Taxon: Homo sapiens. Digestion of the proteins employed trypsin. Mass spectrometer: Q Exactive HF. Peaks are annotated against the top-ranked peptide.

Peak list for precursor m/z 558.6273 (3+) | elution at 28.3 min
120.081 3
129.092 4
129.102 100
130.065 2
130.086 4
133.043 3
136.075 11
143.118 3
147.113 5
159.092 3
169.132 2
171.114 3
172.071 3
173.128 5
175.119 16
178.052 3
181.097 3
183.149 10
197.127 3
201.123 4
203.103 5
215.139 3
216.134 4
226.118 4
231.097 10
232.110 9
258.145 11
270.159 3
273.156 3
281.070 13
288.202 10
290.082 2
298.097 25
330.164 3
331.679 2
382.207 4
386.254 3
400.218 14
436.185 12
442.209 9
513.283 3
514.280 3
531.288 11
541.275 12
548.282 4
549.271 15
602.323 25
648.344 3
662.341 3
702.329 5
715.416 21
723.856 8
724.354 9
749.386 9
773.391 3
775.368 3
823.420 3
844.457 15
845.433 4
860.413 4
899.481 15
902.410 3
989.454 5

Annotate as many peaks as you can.
175.119 [y1+] | 288.202 [y2+] | 330.164 [int(VTE)] | 400.218 [y3-NH3+] | 513.283 [y4-H2O+] | 531.288 [y4+] | 602.323 [y5+] | 702.329 [b6+] | 715.416 [y6+] | 723.856 [y12++] | 724.354 [y12++ iso1] | 773.391 [y13++] | 844.457 [y7+]

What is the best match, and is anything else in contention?
1. KVTEEN[+0.9840]KELANELR [0.95]

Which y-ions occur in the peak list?
y1, y2, y4, y5, y6, y7, y12 and y13.

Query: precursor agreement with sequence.
The calculated m/z comes out at 558.6283, for an error of -1.9 ppm.

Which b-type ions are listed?
b6.

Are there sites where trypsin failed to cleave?
Uncut after K1 and K7; total 2.